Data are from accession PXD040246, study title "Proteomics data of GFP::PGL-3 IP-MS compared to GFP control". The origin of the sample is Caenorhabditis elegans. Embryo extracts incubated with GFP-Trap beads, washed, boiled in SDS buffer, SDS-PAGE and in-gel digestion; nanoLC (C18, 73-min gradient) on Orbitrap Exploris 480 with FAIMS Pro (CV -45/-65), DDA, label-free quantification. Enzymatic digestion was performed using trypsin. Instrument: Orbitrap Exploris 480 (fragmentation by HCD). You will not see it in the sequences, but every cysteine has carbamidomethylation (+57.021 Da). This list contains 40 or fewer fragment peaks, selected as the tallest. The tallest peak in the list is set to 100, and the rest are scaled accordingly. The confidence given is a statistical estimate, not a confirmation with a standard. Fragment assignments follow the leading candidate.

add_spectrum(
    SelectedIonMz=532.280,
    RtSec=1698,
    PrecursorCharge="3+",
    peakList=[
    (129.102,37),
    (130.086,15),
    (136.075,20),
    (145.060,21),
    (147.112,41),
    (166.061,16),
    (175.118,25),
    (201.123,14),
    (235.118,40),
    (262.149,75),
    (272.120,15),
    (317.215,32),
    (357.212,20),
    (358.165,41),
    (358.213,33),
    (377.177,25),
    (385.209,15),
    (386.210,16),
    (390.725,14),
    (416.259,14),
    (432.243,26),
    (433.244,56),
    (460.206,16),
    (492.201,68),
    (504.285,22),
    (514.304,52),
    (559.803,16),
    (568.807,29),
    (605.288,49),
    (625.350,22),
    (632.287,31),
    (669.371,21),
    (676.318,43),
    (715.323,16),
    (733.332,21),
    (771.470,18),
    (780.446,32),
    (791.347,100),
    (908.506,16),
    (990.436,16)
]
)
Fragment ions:
175.118  y1
416.259  y3
780.446  y6
390.725  y6²⁺
908.506  y7
504.285  y8²⁺
568.807  y9²⁺
625.350  y10²⁺
145.060  b2
559.803  y9-H2O²⁺
Peptide candidates:
  SGNSLEVQHNILQR 99%
Molecular formula: C66H111N23O23
Monoisotopic mass: 1593.8223 Da
Explained intensity: 18%
Cleavages seen: 8 of 13
Source protein: UDENN domain-containing protein (CELE_F53H1.3, O45074)
Position in protein: 369-382
Species: Caenorhabditis elegans
Order taken from the database: S1-G2, N3-S4, H9-I11, L12-Q13